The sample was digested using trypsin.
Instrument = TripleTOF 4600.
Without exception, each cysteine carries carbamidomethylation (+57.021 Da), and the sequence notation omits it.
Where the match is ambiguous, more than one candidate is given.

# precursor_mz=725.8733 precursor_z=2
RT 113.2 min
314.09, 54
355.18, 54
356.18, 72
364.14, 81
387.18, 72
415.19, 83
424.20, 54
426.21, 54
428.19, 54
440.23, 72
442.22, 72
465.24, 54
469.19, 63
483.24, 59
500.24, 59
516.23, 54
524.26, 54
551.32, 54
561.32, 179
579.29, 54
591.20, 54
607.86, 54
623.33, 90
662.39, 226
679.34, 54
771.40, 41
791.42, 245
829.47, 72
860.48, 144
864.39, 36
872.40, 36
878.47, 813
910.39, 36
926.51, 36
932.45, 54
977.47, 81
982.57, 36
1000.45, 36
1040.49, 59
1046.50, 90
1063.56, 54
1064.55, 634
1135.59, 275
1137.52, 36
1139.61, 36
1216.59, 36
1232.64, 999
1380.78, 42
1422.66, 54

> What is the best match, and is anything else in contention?
AFPAWSETSVLSR
Assignment confidence: very strong

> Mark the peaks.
[(524.26, "y9-NH3++"), (662.39, "y6+"), (791.42, "y7+"), (872.40, "b8-H2O+"), (878.47, "y8+"), (1064.55, "y9+"), (1135.59, "y10+"), (1232.64, "y11+")]

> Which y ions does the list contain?
y6, y7, y8, y9, y10 and y11.

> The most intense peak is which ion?
The identity of the m/z 1232.64 peak is y11+: the last 11 residues (PAWSETSVLSR), charge 1+.